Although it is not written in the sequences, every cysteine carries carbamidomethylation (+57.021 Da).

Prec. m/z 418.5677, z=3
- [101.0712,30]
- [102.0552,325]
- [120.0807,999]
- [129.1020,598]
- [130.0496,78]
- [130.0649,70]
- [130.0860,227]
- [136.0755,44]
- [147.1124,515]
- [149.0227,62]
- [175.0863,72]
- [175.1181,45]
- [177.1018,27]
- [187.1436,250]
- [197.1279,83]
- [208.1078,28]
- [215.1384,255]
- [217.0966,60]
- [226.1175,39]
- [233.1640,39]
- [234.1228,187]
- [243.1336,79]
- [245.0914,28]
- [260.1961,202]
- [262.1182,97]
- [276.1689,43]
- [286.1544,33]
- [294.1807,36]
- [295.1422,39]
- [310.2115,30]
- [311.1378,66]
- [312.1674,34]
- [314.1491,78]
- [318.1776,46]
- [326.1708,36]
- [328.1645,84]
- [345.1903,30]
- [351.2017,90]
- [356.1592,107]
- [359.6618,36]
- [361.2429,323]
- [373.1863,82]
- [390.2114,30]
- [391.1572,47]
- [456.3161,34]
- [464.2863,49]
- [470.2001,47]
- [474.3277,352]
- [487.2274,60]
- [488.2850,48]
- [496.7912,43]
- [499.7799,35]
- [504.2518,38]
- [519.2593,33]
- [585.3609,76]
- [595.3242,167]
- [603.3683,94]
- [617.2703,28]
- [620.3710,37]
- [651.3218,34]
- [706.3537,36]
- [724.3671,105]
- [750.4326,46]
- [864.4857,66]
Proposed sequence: NFKNFEITIK (prob. 0.99)
Chemical formula: C59H92N14O16 | Protein's organism: Homo sapiens | Neutral mass: 1252.681 Da
Annotated peaks:
- [101.0712,30] = unknown
- [102.0552,325] = immonium E
- [120.0807,999] = immonium F
- [129.1020,598] = y1-H2O
- [130.0496,78] = unknown
- [130.0649,70] = unknown
- [130.0860,227] = y1-NH3
- [136.0755,44] = unknown
- [147.1124,515] = y1
- [149.0227,62] = unknown
- [175.0863,72] = unknown
- [175.1181,45] = unknown
- [177.1018,27] = unknown
- [187.1436,250] = int. IT-CO
- [197.1279,83] = int. IT-H2O
- [208.1078,28] = unknown
- [215.1384,255] = int. IT
- [217.0966,60] = unknown
- [226.1175,39] = unknown
- [233.1640,39] = unknown
- [234.1228,187] = a2
- [243.1336,79] = int. EI
- [245.0914,28] = b2-NH3
- [260.1961,202] = y2
- [262.1182,97] = b2
- [276.1689,43] = int. FK
- [286.1544,33] = unknown
- [294.1807,36] = unknown
- [295.1422,39] = unknown
- [310.2115,30] = unknown
- [311.1378,66] = unknown
- [312.1674,34] = unknown
- [314.1491,78] = unknown
- [318.1776,46] = unknown
- [326.1708,36] = unknown
- [328.1645,84] = unknown
- [345.1903,30] = unknown
- [351.2017,90] = unknown
- [356.1592,107] = unknown
- [359.6618,36] = unknown
- [361.2429,323] = y3
- [373.1863,82] = b3-NH3
- [390.2114,30] = b3
- [391.1572,47] = int. NFE
- [456.3161,34] = y4-H2O
- [464.2863,49] = unknown
- [470.2001,47] = unknown
- [474.3277,352] = y4
- [487.2274,60] = b4-NH3
- [488.2850,48] = unknown
- [496.7912,43] = y8 2+
- [499.7799,35] = unknown
- [504.2518,38] = b4
- [519.2593,33] = unknown
- [585.3609,76] = y5-H2O
- [595.3242,167] = unknown
- [603.3683,94] = y5
- [617.2703,28] = unknown
- [620.3710,37] = unknown
- [651.3218,34] = b5
- [706.3537,36] = unknown
- [724.3671,105] = unknown
- [750.4326,46] = y6
- [864.4857,66] = y7

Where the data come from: The sample under study is from Homo sapiens. Conditions of this sample: material: ejaculated spermatozoa. The proteins were cleaved with trypsin. The fragmentation method was HCD.